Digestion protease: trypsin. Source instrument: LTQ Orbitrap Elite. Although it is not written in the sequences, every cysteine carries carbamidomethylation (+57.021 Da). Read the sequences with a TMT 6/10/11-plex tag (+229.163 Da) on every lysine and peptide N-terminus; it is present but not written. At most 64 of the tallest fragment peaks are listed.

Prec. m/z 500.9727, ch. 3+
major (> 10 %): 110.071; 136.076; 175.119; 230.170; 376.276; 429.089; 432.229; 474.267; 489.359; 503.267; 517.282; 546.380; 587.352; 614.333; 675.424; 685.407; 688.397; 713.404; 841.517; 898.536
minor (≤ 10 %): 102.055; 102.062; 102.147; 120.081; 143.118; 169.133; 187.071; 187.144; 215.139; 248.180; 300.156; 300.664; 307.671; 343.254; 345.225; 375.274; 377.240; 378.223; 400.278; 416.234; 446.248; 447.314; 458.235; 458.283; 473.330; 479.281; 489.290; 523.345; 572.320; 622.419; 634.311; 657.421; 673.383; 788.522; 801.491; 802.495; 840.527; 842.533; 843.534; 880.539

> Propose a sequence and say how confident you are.
DTAPVLEGLK
Match confidence: 99%

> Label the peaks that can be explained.
  376.276 y1
  517.282 b3
  230.170 whole tag
  713.404 b5
  546.380 y3
  675.424 y4
  489.359 y2
  614.333 b4
  685.407 a5
  102.055 immonium E
  657.421 y4-18
  300.156 internal-LEG
  489.290 a3
  446.248 b2

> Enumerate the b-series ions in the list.
b2, b3, b4 and b5.

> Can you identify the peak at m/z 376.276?
The m/z 376.276 peak is y1, meaning the last residue (K), charge 1+.

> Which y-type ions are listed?
y1, y2, y3 and y4.